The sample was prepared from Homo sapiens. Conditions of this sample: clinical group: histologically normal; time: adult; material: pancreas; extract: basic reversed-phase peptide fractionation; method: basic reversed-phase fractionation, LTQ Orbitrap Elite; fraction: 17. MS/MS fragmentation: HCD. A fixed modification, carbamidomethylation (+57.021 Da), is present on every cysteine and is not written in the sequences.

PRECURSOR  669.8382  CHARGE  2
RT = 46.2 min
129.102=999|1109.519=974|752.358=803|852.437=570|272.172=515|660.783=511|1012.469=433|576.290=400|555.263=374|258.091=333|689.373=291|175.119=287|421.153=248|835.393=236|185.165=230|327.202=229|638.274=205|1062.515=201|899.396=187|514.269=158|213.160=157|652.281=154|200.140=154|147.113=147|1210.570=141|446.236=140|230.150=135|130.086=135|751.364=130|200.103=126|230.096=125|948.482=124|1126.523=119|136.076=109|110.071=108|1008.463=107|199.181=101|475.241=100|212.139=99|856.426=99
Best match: KTPCYITGWGR
Assignment confidence: firm
Alternatives: nothing close
Mods: only the fixed ones
Molecular formula: C60H91N17O16S
Calculated monoisotopic mass: 1337.6550 Da
Intensity explained: 45%
Bond coverage: 8 of 10
Organism: Homo sapiens
Observed mass: 1337.662 Da
Residues the ladder does not order: G8-G10
What each peak is: {"136.076": "Y immonium", "175.119": "y1", "212.139": "b2-H2O", "230.096": "int PC-CO", "230.150": "b2", "258.091": "int PC", "327.202": "b3", "421.153": "int PCY", "475.241": "y4", "555.263": "y9²⁺", "576.290": "y5", "689.373": "y6", "852.437": "y7", "1012.469": "y8", "1109.519": "y9", "1210.570": "y10"}